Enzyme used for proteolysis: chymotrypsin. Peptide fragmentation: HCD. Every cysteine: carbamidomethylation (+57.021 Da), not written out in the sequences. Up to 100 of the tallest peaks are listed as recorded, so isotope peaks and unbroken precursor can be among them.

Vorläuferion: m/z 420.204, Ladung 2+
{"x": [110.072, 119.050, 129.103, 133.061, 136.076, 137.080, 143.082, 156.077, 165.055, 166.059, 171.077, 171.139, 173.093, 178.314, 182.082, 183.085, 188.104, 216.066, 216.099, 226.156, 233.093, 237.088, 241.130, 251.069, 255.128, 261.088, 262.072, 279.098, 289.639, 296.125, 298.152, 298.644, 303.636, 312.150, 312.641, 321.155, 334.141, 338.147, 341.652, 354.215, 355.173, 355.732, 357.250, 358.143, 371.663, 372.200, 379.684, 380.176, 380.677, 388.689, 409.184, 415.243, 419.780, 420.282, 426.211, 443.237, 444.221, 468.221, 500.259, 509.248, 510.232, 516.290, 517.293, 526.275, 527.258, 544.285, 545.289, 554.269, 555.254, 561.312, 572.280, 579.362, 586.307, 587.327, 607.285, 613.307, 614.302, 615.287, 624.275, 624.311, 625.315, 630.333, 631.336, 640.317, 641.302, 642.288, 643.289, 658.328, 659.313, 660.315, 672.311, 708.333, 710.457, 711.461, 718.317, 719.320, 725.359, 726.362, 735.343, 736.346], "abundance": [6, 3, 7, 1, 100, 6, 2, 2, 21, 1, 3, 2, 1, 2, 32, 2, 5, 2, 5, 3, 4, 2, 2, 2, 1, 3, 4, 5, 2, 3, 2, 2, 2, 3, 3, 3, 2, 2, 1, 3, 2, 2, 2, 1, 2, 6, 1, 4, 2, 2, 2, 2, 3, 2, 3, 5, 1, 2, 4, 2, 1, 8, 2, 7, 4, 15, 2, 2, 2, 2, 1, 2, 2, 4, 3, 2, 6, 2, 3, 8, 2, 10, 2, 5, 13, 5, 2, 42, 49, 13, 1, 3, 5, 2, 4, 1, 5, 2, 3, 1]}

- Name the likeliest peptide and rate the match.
  NTRATNY, probability 99%

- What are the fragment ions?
  182.082 -> y1, 296.125 -> y2, 624.311 -> y5, 725.359 -> y6, 216.099 -> b2, 372.200 -> b3, 443.237 -> b4, 544.285 -> b5, 658.328 -> b6, 279.098 -> y2-17, 607.285 -> y5-17, 708.333 -> y6-17, 355.173 -> b3-17, 426.211 -> b4-17, 526.275 -> b5-18, 527.258 -> b5-17, 640.317 -> b6-18, 641.302 -> b6-17, 321.155 -> b6-17^2+, 188.104 -> a2, 415.243 -> a4, 516.290 -> a5, 630.333 -> a6, 173.093 -> internal AT, 136.076 -> Y immonium, 137.080 -> Y immonium iso1, 183.085 -> y1 iso1, 517.293 -> a5 iso1, 545.289 -> b5 iso1, 625.315 -> y5 iso1, 631.336 -> a6 iso1, 726.362 -> y6 iso1

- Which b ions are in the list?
  b2, b3, b4, b5 and b6.

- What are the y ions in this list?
  y1, y2, y5 and y6.

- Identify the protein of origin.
  Lysozyme C (LYZ, P61626), residues 57 to 63.